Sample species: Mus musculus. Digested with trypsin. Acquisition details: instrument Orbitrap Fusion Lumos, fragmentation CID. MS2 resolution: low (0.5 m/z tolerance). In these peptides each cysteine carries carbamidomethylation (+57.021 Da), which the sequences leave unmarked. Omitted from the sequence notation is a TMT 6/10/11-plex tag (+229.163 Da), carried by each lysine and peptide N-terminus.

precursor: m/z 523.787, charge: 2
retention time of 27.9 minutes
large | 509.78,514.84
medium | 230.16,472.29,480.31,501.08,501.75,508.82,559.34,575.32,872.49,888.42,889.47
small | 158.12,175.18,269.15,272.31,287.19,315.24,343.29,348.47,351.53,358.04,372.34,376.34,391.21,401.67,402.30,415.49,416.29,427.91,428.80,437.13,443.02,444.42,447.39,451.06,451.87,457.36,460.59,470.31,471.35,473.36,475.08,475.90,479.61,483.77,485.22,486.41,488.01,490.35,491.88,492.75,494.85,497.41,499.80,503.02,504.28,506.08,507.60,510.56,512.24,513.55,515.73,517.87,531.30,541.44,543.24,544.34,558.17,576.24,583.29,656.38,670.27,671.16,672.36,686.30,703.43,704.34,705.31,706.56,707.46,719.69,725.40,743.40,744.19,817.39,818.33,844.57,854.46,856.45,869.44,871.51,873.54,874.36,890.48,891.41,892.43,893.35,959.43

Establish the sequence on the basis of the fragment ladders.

The precursor sits at m/z 523.787 with charge 2+, so the neutral mass is 1045.559 Da.

Starting from water plus a proton (19.018), the y series reads from the C-terminus:
y1 175.18: +156.16 = R
y3 391.21: +216.03 = a gap consistent with D + T, or E + S
y5 575.32: +184.11 = a gap consistent with A + L/I, or P + S
y6 704.34: +129.02 = E
End of the y ladder to MH+: 342.23 = L/I with the terminal +229.16

b ions in order from the N-terminus, measured from a proton (1.007):
b1 343.29: +342.28 = L/I with the terminal +229.16
b2 472.29: +129.00 = E
b3 559.34: +87.05 = S
b4 656.38: +97.04 = P
b5 743.40: +87.02 = S
b6 872.49: +129.09 = E
From the last b ion up to MH+ less water: 156.07 = R

With a calculated mass of 1045.561 Da, LESPSER is the matched peptide. Note that the steps do not separate L from I.

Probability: 99%
Ion assignments: 175.18 y1 | 287.19 y2-17 | 315.24 a1 | 343.29 b1 | 391.21 y3 | 444.42 a2 | 470.31 y4-18 | 472.29 b2 | 473.36 b2 13C | 514.84 prec-18^2 | 531.30 a3 | 559.34 b3 | 575.32 y5 | 576.24 y5 13C | 656.38 b4 | 704.34 y6 | 705.31 y6 13C | 725.40 b5-18 | 743.40 b5 | 854.46 b6-18 | 872.49 b6 | 873.54 b6 13C